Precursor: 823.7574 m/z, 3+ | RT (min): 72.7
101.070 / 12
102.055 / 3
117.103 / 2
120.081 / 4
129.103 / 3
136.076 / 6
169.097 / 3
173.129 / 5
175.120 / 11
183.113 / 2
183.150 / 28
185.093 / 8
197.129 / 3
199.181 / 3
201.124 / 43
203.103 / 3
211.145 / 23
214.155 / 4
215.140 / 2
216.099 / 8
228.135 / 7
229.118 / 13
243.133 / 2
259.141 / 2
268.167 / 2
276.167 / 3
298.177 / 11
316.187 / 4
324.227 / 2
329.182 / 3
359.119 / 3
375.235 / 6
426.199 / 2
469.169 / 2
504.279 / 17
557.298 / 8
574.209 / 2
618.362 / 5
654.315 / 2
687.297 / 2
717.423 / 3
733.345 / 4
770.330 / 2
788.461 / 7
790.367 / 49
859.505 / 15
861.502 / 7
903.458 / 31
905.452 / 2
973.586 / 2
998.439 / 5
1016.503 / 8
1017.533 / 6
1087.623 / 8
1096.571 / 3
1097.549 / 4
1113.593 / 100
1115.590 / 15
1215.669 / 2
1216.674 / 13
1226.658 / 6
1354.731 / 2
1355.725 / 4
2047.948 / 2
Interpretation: DISQGEGDLTVQLPLIGNDEVTR
Estimated probability: 0.99
Molecular formula: C104H173N29O40
Calculated mass: 2468.2395 Da
Precursor mass error: +4.4 ppm
Intensity explained: 70%
Bonds covered: 12 of 22
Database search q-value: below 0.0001
Residues whose order the peaks leave open: D1-I2, S3-G7, D8-V11, P14-L15, N18-D19
Annotation: 175.120 (y1); 276.167 (y2); 375.235 (y3); 504.279 (y4); 733.345 (y6); 790.367 (y7); 903.458 (y8); 1113.593 (y10); 557.298 (y10²⁺); 1226.658 (y11); 1354.731 (y12); 229.118 (b2); 687.297 (b7); 259.141 (y2-NH3); 1096.571 (y10-NH3); 426.199 (b4-H2O); 998.439 (b10-H2O); 201.124 (a2); 183.150 (LP-CO internal); 197.129 (LT-H2O internal); 211.145 (LP internal); 215.140 (LT internal); 216.099 (SQ internal); 228.135 (VQ internal); 324.227 (LPL internal); 329.182 (ISQ internal); 359.119 (NDE internal); 101.070 (immonium Q); 102.055 (immonium E)
Probably mixed in: TTLIENLAAVTGTIAR, 2+, precursor 822.47. Ions: 203.103 (b2); 316.187 (b3); 717.423 (y7); 788.461 (y8); 859.505 (y9); 1215.669 (y12)

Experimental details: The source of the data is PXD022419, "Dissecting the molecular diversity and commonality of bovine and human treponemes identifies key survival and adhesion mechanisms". The protein sample was treated with trypsin for digestion. What were the spectra measured on? Q Exactive.